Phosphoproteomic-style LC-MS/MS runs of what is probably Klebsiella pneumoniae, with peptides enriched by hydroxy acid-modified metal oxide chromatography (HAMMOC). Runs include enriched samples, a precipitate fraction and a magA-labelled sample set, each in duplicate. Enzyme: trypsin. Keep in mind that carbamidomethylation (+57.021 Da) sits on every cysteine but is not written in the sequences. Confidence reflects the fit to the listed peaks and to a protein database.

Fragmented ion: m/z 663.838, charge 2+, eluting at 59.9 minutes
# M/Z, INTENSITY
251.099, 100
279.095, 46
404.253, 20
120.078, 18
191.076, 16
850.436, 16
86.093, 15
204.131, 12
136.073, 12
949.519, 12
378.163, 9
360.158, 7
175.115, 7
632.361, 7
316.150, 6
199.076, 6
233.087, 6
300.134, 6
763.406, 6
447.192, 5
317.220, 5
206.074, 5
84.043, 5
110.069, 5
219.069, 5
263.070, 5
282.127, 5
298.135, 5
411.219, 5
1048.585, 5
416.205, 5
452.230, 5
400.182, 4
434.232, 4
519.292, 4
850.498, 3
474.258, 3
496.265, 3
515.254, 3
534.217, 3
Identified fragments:
y2	204.13
y3	317.22
y4	404.25
y5	519.29
y6	632.36
y7	763.41
y8	850.44
y9	949.52
y10	1048.59
b2	279.10
b3	378.16
b3-H2O	360.16
a2	251.10
LDS internal	316.15
SMLD internal	447.19
immonium Y	136.07
Top candidate: DYVVSMLDSLGK
ID confidence: 0.99
Runners-up: none in contention
Chemical formula: C58H95N13O20S | Calculated mass: 1325.6537 Da | Bond coverage: 9 of 11 | Stretches of unproven order: D1-Y2, G11-K12